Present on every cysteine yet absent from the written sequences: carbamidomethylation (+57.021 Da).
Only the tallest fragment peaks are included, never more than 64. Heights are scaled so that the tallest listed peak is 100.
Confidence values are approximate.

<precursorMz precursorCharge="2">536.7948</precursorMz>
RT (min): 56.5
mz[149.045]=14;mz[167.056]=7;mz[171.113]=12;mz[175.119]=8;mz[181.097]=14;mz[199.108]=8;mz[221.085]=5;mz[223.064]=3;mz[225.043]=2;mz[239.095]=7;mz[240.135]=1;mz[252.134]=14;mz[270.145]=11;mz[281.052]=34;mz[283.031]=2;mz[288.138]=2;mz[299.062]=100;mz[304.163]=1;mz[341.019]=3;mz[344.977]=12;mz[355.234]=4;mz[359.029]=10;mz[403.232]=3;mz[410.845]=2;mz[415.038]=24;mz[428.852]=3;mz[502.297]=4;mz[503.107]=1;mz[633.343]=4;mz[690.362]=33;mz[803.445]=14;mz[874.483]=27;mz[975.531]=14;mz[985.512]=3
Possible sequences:
1. PTAIGMVVER - 0.99
Modified residues: none; Elemental formula: C46H81N13O14S; Monoisotopic mass: 1071.5747 Da; Bond coverage: 9 of 9; Protein's organism: Homo sapiens; Observed mass: 1071.575 Da; Residues the ladder does not order: none
Assignments: 690.36 y6+, 874.48 y8+, 252.13 b3-H2O+, 975.53 y9+, 803.45 y7+, 181.10 b2-H2O+, 171.11 a2+, 270.15 b3+, 199.11 b2+, 175.12 y1+, 633.34 y5+, 502.30 y4+, 403.23 y3+, 288.14 internal GMV, 304.16 y2+

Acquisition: Taxonomy: Homo sapiens. The peptide ions were fragmented by HCD.